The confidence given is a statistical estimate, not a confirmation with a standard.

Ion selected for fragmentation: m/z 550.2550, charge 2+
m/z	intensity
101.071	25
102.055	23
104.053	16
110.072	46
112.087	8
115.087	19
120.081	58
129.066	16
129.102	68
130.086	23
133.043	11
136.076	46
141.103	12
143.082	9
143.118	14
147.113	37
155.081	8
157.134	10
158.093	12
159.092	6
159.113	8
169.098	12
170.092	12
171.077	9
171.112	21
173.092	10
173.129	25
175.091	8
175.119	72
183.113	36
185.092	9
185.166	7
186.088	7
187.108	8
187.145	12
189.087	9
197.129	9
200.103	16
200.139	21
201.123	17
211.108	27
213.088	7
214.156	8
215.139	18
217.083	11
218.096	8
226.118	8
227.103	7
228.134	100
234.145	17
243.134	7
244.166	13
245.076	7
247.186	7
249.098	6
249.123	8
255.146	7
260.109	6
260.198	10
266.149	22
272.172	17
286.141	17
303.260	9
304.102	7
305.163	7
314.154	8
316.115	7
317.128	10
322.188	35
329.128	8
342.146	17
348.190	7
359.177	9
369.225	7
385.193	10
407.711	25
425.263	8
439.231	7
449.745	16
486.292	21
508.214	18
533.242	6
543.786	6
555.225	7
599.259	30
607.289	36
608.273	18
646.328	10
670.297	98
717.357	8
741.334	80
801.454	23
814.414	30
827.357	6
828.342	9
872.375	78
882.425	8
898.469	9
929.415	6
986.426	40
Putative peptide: LNMAAC[Carbamidomethyl]TYR - 99%
Modifications: carbamidomethylation on C6; Precursor mass error: +0.4 ppm; Share of listed intensity explained: 36%; Bonds covered: 7 of 8; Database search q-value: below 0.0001; Neutral mass: 1098.495 Da
Interpreted peaks: 104.053: immonium M, 112.087: immonium R-NH3, 133.043: immonium C(cam), 136.076: immonium Y, 158.093: y1-NH3, 175.119: y1, 200.139: a2, 211.108: b2-NH3, 228.134: b2, 317.128: internal NMA, 342.146: b3-NH3, 359.177: b3, 439.231: y3, 599.259: y4, 670.297: y5, 741.334: y6, 872.375: y7, 986.426: y8
Likely co-fragmented peptide: LGDPAC[Carbamidomethyl]PEIK, 2+, precursor 550.28. Ions: 147.113: y1, 171.112: b2, 260.198: y2, 286.141: b3, 486.292: y4, 717.357: y6, 814.414: y7

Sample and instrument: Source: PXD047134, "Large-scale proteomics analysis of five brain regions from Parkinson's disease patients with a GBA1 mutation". Species sampled: Homo sapiens. The sample: material: brain tissue; clinical group: idiopathic Parkinson's disease. The proteins underwent trypsin digestion. Instrument: Q Exactive HF (fragmentation by HCD).